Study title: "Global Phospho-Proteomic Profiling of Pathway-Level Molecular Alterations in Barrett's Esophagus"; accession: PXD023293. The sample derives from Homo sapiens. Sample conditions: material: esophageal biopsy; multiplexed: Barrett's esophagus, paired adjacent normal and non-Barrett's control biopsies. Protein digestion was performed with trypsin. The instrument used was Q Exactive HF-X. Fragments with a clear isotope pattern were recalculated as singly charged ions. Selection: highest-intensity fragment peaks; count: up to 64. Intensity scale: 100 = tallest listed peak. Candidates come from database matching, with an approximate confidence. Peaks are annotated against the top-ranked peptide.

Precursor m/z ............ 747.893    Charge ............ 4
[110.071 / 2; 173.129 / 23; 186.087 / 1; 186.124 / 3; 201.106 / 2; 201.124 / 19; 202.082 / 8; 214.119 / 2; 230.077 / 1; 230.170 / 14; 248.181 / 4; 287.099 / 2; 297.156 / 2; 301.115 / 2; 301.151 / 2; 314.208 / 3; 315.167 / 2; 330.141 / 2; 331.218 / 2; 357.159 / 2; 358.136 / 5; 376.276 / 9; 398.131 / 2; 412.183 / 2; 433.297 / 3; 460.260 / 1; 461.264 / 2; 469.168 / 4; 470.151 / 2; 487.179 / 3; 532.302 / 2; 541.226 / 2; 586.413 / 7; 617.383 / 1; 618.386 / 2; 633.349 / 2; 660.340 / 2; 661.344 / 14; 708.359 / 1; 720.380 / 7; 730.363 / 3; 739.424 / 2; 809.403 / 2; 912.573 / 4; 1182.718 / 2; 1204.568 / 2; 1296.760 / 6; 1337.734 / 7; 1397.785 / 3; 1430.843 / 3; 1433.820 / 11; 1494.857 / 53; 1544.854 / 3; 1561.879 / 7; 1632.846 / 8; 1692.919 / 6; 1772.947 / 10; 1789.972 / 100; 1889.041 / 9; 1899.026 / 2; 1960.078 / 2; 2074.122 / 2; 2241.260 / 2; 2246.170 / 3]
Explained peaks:
- 110.071: imm(H)
- 173.129: a2
- 186.087: int. NA
- 186.124: int. NV-28
- 201.124: b2
- 202.082: int. SN
- 214.119: int. NV
- 230.077: int. DN
- 230.170: whole tag
- 287.099: int. GDN
- 297.156: int. LSN-18
- 301.115: int. DNA
- 301.151: int. SNV
- 314.208: b3
- 315.167: int. LSN
- 357.159: int. PMQ
- 358.136: int. GDNA
- 376.276: y1
- 586.413: y3
- 912.573: y6
- 1182.718: y8
- 1296.760: y9
- 1433.820: y10
- 1544.854: y11-17
- 1561.879: y11
- 1692.919: y12
- 1772.947: y13-17
- 1789.972: y13
- 1889.041: y14
- 1960.078: y15
- 2074.122: y16
- 2246.170: y18
Proposed peptide: SLLSNVEGDNAVPMQHNNRPTQPLK[+229.1629]
Match probability: 0.99
Monoisotopic mass: 2987.5450 Da
Share of listed intensity explained: 65%
Bonds covered: 15 of 24
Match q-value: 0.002